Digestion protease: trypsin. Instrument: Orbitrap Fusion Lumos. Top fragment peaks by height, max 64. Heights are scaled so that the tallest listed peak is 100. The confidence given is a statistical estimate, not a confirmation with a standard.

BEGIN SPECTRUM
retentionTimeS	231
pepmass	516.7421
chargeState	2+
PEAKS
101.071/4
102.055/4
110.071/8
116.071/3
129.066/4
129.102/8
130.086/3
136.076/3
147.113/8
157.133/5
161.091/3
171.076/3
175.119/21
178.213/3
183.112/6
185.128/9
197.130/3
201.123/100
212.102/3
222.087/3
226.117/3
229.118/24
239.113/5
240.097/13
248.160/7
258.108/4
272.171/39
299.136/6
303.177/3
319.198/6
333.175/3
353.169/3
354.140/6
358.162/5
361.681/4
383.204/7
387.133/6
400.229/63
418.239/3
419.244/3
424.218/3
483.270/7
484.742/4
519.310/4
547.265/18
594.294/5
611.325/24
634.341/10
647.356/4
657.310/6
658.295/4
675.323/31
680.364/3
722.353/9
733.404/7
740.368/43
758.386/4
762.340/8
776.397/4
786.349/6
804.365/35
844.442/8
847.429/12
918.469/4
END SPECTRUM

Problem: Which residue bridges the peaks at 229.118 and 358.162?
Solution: The two peaks differ by 129.044; this matches glutamate (E), residue mass 129.043.

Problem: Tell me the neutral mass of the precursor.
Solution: The expression (m/z − 1.00728) × 2 evaluates to 1031.470 Da.

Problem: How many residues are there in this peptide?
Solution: It contains 8 residues.

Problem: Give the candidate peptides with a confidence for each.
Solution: DLEQM[Oxidation]PQR, confident

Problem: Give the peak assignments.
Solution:
immonium Q: 101.071
immonium E: 102.055
y1: 175.119
a2: 201.123
PQ internal: 226.117
b2: 229.118
EQ-H2O internal: 240.097
EQ internal: 258.108
y2: 303.177
b3: 358.162
y3-NH3: 383.204
y3: 400.229
y4-CH4SO: 483.270
parent-CH4SO²⁺: 484.742
y4: 547.265
y5-CH4SO: 611.325
y5-NH3: 658.295
y5: 675.323
y6-CH4SO: 740.368
y6-H2O: 786.349
y6: 804.365

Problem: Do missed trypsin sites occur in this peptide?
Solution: Zero.

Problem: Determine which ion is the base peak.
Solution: Ion: a2. m/z: 201.123. Corresponds to the first 2 residues (DL), charge 1+, minus CO.